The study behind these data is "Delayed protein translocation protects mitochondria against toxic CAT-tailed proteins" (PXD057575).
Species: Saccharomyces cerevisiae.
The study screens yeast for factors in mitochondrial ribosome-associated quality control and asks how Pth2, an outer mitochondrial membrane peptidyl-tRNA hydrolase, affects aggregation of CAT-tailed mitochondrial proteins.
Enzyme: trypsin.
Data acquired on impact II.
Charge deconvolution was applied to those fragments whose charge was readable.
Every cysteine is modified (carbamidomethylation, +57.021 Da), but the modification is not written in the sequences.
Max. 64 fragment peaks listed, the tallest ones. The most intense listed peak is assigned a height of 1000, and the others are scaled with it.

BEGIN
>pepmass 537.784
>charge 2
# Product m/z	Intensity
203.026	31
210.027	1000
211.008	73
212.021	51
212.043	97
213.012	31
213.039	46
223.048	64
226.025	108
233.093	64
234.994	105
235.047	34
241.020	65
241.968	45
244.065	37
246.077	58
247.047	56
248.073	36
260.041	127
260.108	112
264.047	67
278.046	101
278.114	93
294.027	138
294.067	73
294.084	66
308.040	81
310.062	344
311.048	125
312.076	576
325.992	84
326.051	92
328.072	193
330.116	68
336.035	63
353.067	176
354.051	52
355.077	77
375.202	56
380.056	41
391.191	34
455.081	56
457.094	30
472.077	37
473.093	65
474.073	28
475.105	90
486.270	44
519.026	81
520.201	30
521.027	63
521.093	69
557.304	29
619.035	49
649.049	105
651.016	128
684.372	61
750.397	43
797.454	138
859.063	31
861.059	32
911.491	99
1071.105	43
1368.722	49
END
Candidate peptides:
#1 YNLFNLYK: 90%
Molecular formula: C53H75N11O13
Monoisotopic mass: 1073.5546 Da
Intensity explained: 9%
Bond coverage: 3 of 7
From protein: Small ribosomal subunit protein uS4m (NAM9, P27929)
Measured neutral mass: 1073.553 Da
Order not fixed by the main ion series: F4-K8
Ion assignments: b2-H2O 260.108 | b2 278.114 | b3 391.191 | y5 684.372 | y6 797.454 | y7 911.491